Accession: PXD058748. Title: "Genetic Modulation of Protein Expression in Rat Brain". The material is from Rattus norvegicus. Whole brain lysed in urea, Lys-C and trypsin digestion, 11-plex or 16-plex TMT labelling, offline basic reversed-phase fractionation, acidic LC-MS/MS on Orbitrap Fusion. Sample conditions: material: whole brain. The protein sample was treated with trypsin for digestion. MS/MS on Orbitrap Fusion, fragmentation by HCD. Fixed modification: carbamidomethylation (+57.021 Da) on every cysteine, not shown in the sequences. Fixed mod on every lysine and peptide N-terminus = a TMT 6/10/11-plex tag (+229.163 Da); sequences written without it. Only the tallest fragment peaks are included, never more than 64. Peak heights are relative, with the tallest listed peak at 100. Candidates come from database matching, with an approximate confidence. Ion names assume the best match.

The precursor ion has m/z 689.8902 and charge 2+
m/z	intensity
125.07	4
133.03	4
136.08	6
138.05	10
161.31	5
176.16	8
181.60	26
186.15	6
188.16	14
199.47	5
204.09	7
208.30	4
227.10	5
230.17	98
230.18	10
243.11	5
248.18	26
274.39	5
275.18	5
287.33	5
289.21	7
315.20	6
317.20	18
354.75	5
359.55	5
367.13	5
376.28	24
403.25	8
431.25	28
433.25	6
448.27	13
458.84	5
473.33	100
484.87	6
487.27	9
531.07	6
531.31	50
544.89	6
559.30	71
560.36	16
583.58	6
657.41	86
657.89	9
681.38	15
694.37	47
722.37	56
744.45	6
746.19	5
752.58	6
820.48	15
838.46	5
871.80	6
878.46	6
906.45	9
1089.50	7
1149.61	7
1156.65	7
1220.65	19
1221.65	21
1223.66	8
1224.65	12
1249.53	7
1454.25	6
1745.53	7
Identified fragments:
136.08 immonium Y
230.17 tag ion
243.11 int. NQ
289.21 a1
317.20 b1
376.28 y1
403.25 a2
431.25 b2
473.33 y2
531.31 a3
559.30 b3
560.36 y3
657.41 y4
681.38 parent-NH3++
694.37 a4
722.37 b4
820.48 y5
878.46 a6
906.45 b6
Suggested sequence: SNQYPSPK - 99%
Modified residues: only the fixed ones | Neutral mass: 1377.766 Da | Order not shown by the fragments: none